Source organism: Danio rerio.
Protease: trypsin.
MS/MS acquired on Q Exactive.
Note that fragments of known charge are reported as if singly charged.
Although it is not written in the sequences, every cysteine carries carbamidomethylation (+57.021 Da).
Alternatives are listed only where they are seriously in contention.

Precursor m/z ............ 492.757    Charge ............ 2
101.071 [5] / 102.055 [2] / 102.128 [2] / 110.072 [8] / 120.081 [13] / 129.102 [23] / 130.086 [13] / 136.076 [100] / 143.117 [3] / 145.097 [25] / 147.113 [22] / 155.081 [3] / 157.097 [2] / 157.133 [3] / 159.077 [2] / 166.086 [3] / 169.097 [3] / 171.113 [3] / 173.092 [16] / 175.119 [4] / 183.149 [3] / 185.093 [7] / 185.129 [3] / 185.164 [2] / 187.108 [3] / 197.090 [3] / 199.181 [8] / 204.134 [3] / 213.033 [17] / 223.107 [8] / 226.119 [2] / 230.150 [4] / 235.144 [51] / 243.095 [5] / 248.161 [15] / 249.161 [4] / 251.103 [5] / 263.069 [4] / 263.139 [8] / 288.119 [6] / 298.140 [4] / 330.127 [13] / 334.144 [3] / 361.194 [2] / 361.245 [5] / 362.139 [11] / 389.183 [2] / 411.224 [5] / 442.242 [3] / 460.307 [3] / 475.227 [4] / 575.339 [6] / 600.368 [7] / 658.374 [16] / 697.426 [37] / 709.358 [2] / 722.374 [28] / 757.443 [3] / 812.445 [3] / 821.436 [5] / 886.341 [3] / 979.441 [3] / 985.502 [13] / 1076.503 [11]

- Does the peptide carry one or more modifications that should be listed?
  Yes. Modification entry: oxidation on M3.

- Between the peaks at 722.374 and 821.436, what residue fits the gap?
  The spacing of 99.062 matches valine (V), whose residue mass is 99.068.

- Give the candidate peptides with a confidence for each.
  1. YVM[Oxidation]DVITK (confidence 99%)

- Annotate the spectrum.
  129.102 y1-H2O
130.086 y1-NH3
136.076 immonium Y
147.113 y1
230.150 y2-H2O
235.144 a2
248.161 y2
263.069 internal M[Oxidation]D
263.139 b2
361.245 y3
362.139 internal VM[Oxidation]D
411.224 y7(2+)
460.307 y4
575.339 y5
658.374 y6-CH4SO
722.374 y6
757.443 y7-CH4SO
821.436 y7

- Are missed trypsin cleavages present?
  The peptide contains none.

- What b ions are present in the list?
  b2.

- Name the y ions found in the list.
  y1, y2, y3, y4, y5, y6 and y7.

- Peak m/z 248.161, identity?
  Assignment for m/z 248.161: y2, i.e. the last 2 residues (TK), charge 1+.